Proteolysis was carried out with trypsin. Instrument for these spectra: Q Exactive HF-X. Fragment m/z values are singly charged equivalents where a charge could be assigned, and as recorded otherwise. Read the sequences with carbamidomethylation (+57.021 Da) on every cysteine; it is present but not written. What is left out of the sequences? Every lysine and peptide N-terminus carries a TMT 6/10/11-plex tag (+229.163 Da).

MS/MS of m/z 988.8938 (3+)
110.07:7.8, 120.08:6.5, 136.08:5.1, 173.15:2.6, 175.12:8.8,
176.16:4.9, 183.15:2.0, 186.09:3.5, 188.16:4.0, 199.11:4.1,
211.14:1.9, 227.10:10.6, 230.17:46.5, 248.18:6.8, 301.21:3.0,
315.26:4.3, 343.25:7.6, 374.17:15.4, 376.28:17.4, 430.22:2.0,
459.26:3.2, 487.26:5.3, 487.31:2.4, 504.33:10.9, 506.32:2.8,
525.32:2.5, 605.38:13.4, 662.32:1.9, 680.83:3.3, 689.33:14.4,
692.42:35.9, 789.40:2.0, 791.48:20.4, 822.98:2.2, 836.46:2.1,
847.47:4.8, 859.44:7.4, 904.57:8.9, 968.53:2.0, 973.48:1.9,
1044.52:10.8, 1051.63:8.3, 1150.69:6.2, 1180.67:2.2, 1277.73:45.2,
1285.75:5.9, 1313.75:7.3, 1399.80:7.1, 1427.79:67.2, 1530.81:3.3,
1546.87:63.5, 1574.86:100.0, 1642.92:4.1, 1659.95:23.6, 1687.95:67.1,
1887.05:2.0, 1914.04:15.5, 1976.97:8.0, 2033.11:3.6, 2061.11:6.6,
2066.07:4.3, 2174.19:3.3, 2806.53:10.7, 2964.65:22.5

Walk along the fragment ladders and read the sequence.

Converting the precursor at m/z 988.8938 (3+) to neutral mass gives 2963.660 Da.

y ladder, read from the C-terminal end, beginning with water plus a proton (19.018):
y1 376.28: +357.26 = K(+229.16)
y2 504.33: +128.05 = Q
y3 605.38: +101.05 = T
y4 692.42: +87.04 = S
y5 791.48: +99.06 = V
y6 904.57: +113.09 = L/I
y7 1051.63: +147.06 = F
y8 1180.67: +129.04 = E
y9 1277.73: +97.06 = P
Interval from the last y ion to the full peptide (MH+): 1686.94 = a gap of unknown composition

b ladder, read from the N-terminal end, beginning with a proton (1.007):
b1 343.25: +342.24 = L/I with the terminal +229.16
b2 506.32: +163.07 = Y
b ion 1150.69: +644.37 = a gap of unknown composition
b ion 1313.75: +163.06 = Y
b ion 1427.79: +114.04 = N
b ion 1574.86: +147.07 = F
b ion 1687.95: +113.09 = L/I
b ion 1914.04: +226.09 = a gap (could be E + P, in either order)
b ion 2061.11: +147.07 = F
b ion 2174.19: +113.08 = L/I

Partial sequence: LY[644.37 Da]YNFLPEFLVSTQK. L is written for L/I.

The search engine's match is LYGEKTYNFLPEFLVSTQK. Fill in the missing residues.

644.37: GEK(+229.16)T, 644.370 by calculation
Whole peptide: calculated 2963.662 Da, measured 2963.660.

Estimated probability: 0.99
Peak annotations:
* 376.28 = y1
* 504.33 = y2
* 605.38 = y3
* 692.42 = y4
* 791.48 = y5
* 904.57 = y6
* 1051.63 = y7
* 1180.67 = y8
* 1277.73 = y9
* 343.25 = b1
* 506.32 = b2
* 525.32 = b5(2+)
* 1150.69 = b6
* 1313.75 = b7
* 1427.79 = b8
* 1574.86 = b9
* 1687.95 = b10
* 1914.04 = b12
* 2061.11 = b13
* 2174.19 = b14
* 487.31 = y2-NH3
* 315.26 = a1
* 1285.75 = a7
* 1399.80 = a8
* 1546.87 = a9
* 1659.95 = a10
* 2033.11 = a13
* 2964.65 = prec
* 183.15 = int(LP-CO)
* 199.11 = int(PE-CO)
* 211.14 = int(LP)
* 227.10 = int(PE)
* 374.17 = int(PEF)
* 487.26 = int(FLPE)
* 120.08 = imm. F
* 136.08 = imm. Y
* 230.17 = cleaved tag